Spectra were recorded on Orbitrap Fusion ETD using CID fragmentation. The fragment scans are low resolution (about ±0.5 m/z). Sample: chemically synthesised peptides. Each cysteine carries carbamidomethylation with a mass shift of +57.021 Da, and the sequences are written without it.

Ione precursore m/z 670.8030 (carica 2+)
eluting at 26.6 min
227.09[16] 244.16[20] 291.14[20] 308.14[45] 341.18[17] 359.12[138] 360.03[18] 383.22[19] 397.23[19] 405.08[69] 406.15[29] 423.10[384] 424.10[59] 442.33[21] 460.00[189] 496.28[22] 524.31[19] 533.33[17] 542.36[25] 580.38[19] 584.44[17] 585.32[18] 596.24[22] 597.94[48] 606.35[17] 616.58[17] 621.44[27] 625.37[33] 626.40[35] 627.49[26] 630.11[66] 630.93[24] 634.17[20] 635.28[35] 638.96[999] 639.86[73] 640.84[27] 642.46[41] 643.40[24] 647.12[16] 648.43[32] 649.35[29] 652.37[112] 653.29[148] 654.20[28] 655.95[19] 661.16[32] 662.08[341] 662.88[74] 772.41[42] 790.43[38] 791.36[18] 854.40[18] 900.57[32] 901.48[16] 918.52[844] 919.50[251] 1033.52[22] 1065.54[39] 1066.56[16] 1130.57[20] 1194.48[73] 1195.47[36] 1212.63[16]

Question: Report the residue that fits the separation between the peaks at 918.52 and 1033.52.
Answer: A residue mass of 115.03, that of aspartate (D), matches the observed gap of 115.00.

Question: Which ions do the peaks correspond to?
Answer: 918.52 (y7), 1033.52 (y8 +D), 308.14 (b2 +CM[+15.9949]), 1065.54 (b8), 1194.48 (b9 +E), 772.41 (b6-NH3), 423.10 (b3 or y3), 460.00 (y7++ or b7++), 662.08 (prec-H2O++), 919.50 (y7 isotope), 1066.56 (b8 isotope), 1195.47 (b9 isotope)

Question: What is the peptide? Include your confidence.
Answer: {"CM[+15.9949]DPRLEFEK": "95%"}

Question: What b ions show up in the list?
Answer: b2, b8 and b9.